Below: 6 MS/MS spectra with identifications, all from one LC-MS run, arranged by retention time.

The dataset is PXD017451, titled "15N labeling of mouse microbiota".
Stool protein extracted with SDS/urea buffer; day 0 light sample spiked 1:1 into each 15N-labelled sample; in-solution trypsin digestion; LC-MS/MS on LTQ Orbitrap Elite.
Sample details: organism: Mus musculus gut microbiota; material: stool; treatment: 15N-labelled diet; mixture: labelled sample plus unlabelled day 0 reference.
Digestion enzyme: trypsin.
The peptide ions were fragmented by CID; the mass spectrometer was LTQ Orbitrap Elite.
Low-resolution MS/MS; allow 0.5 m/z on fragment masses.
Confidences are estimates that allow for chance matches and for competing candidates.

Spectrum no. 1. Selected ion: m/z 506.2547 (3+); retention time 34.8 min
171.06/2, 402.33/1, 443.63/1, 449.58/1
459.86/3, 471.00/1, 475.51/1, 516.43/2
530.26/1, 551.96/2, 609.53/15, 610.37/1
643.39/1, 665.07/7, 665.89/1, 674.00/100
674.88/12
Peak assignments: 459.86: y9++; 516.43: y10++; 551.96: y11++; 609.53: y12++; 674.00: y13++; 171.06: b2; 665.07: y13-H2O++
Rank 1: GIEDALDKGDVEGAK 0.99
Molecular formula: C63H105N17O26
Theoretical neutral mass: 1515.7417 Da
Explained intensity: 85%
Cleavages seen: 5 of 14
Observed mass: 1515.742 Da
Order taken from the database: G1-I2, D7-K15

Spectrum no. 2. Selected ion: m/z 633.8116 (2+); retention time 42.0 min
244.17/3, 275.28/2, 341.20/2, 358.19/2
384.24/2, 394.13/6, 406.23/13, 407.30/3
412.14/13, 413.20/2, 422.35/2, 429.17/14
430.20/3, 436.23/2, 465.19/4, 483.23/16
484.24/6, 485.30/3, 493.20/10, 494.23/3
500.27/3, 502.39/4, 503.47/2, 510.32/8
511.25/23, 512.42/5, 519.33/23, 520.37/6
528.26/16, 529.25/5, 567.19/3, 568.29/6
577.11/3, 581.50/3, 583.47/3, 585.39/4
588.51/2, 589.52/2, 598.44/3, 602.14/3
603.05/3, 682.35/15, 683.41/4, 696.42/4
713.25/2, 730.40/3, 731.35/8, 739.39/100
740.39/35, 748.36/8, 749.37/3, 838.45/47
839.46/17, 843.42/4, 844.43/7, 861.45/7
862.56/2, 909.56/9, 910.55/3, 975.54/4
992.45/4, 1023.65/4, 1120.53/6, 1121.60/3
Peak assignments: 275.28: y2; 406.23: y3; 519.33: y4; 682.35: y5; 739.39: y6; 838.45: y7; 909.56: y8; 244.17: b3; 358.19: b4; 429.17: b5; 528.26: b6; 585.39: b7; 748.36: b8; 861.45: b9; 992.45: b10; 1120.53: b11; 341.20: b4-NH3; 412.14: b5-NH3; 510.32: b6-H2O; 511.25: b6-NH3; 567.19: b7-H2O; 568.29: b7-NH3; 730.40: b8-H2O; 731.35: b8-NH3; 843.42: b9-H2O; 844.43: b9-NH3; 975.54: b10-NH3; 500.27: a6; 407.30: y3 isotope; 413.20: b5-NH3 isotope; 430.20: b5 isotope; 520.37: y4 isotope; 529.25: b6 isotope; 683.41: y5 isotope; 740.39: y6 isotope; 749.37: b8 isotope; 839.46: y7 isotope; 862.56: b9 isotope; 910.55: y8 isotope; 1121.60: b11 isotope
Rank 1: GGENAVGYLMQK 0.99
Molecular formula: C54H87N15O18S
Theoretical neutral mass: 1265.6074 Da
Explained intensity: 82%
Cleavages seen: 9 of 11
Observed mass: 1265.609 Da
Order taken from the database: G1-E3

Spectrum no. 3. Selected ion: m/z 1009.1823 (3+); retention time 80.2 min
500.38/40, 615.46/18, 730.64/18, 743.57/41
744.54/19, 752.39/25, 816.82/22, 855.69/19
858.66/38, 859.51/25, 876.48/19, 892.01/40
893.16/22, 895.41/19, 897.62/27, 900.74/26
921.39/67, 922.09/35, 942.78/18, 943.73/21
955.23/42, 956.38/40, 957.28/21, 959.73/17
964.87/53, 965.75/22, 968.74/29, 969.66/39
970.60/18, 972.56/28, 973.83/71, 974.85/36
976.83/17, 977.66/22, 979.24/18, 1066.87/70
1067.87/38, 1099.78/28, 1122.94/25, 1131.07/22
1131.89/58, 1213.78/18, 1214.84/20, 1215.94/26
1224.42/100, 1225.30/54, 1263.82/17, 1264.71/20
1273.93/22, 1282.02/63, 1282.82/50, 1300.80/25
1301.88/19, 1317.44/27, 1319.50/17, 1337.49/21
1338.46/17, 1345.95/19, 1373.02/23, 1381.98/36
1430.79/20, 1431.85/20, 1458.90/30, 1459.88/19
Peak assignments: 500.38: y4; 615.46: y5; 743.57: y6; 858.66: y7; 1099.78: y9; 1213.78: y10; 1300.80: y11; 1458.90: y13; 900.74: y16++; 964.87: y17++; 1066.87: y19++; 1131.07: y20++; 1224.42: y21++; 816.82: y21+++; 1282.02: y22++; 1345.95: y23++; 921.39: y24+++; 1431.85: y25++; 1263.82: b22++; 969.66: y8-NH3; 876.48: b7-H2O; 955.23: y25+++ or b17-H2O++; 744.54: y6 isotope; 859.51: y7 isotope; 970.60: y8-NH3 isotope; 1301.88: y11 isotope; 1459.88: y13 isotope
Rank 1: YTAQDWEGFKELVSASNLQDKDLVLR 0.99
Molecular formula: C135H209N35O44
Theoretical neutral mass: 3024.5193 Da
Explained intensity: 47%
Cleavages seen: 17 of 25
Observed mass: 3024.525 Da
Order taken from the database: G8-F9, E11-V13, S14-A15, L18-Q19, L23-R26

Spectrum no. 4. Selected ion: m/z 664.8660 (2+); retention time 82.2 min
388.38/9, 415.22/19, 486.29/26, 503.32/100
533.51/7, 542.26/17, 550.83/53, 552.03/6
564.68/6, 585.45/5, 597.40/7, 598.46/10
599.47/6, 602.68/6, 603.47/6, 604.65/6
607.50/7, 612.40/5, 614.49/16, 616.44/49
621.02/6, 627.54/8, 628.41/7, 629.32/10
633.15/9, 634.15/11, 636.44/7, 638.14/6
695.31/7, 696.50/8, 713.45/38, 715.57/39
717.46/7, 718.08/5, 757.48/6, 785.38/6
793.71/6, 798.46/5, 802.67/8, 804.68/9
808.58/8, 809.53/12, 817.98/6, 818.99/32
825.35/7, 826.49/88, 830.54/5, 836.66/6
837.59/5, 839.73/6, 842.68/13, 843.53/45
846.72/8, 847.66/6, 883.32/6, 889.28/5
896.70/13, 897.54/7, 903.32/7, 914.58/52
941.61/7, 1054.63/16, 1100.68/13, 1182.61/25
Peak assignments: 388.38: y3; 503.32: y4; 616.44: y5; 715.57: y6; 843.53: y7; 914.58: y8; 1100.68: y9; 550.83: y9++; 607.50: y10++; 415.22: b3; 486.29: b4; 614.49: b5; 713.45: b6; 826.49: b7; 941.61: b8; 1054.63: b9; 1182.61: b10; 597.40: b5-NH3; 808.58: b7-H2O; 809.53: b7-NH3; 798.46: a7; 598.46: y5-H2O or y10-H2O++
Rank 1: DLWAQVLDLQK 0.99
Molecular formula: C61H97N15O18
Theoretical neutral mass: 1327.7136 Da
Explained intensity: 66%
Cleavages seen: 10 of 10
Observed mass: 1327.717 Da
Order taken from the database: none

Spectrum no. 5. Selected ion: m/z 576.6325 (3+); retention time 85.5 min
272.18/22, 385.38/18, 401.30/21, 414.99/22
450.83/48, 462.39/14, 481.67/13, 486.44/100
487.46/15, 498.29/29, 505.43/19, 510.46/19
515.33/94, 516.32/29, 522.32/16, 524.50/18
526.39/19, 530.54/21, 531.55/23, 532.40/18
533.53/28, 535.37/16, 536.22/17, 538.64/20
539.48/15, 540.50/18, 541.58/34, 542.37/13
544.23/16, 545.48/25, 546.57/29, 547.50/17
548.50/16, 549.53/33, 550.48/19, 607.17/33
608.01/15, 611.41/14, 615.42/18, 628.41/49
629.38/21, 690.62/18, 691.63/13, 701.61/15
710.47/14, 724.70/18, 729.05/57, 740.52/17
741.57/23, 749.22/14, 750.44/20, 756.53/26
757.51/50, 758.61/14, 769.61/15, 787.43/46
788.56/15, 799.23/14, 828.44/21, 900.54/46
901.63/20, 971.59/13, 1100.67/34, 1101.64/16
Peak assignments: 272.18: y2; 401.30: y3; 515.33: y4; 628.41: y5; 757.51: y6; 828.44: y7; 414.99: y7++; 750.44: y13++; 799.23: y14++; 615.42: b5; 787.43: b7; 900.54: b8; 450.83: b8++; 971.59: b9; 486.44: b9++; 1100.67: b10; 607.17: b11++; 729.05: b13++; 611.41: y5-NH3; 385.38: b7-H2O++; 516.32: y4 isotope; 629.38: y5 isotope; 758.61: y6 isotope; 788.56: b7 isotope; 901.63: b8 isotope; 1101.64: b10 isotope
Rank 1: MPC[+57.0215]LITALAELNEPR 0.99
Molecular formula: C74H126N20O23S2
Theoretical neutral mass: 1726.8746 Da
Explained intensity: 54%
Cleavages seen: 10 of 14
Observed mass: 1726.876 Da
Order taken from the database: C3-I5, T6-A7, P14-R15

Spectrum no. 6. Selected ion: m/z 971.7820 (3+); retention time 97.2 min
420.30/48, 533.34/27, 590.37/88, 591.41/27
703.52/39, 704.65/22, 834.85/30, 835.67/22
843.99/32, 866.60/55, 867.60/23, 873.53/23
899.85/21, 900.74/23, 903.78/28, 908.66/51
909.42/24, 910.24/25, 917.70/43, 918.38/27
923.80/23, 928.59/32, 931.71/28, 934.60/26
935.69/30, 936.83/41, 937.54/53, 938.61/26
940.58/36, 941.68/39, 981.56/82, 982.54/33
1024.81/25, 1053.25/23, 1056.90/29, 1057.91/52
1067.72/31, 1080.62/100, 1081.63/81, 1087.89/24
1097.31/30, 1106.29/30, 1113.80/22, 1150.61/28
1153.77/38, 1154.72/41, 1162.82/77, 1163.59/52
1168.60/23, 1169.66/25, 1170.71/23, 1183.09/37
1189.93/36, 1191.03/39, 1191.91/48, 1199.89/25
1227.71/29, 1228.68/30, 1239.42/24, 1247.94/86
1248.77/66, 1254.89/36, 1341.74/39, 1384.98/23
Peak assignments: 420.30: y3; 533.34: y4; 590.37: y5; 703.52: y6; 866.60: y7; 981.56: y8; 1080.62: y9; 1227.71: y10; 1254.89: y21++; 1341.74: b11; 843.99: b14++; 1024.81: b17++; 1106.29: b18++; 1162.82: b19++; 1191.03: b20++; 1247.94: b21++; 834.85: b14-H2O++; 917.70: y15++ or b15++; 591.41: y5 isotope; 704.65: y6 isotope; 867.60: y7 isotope; 982.54: y8 isotope; 1081.63: y9 isotope
Rank 1: EYLMDEGNKNFTDEFVDYLGIWSK 0.90
Molecular formula: C133H189N29O43S
Theoretical neutral mass: 2912.3215 Da
Explained intensity: 45%
Cleavages seen: 10 of 23
Observed mass: 2912.324 Da
Order taken from the database: E1-L3, M4-F11, T12-E14, W22-K24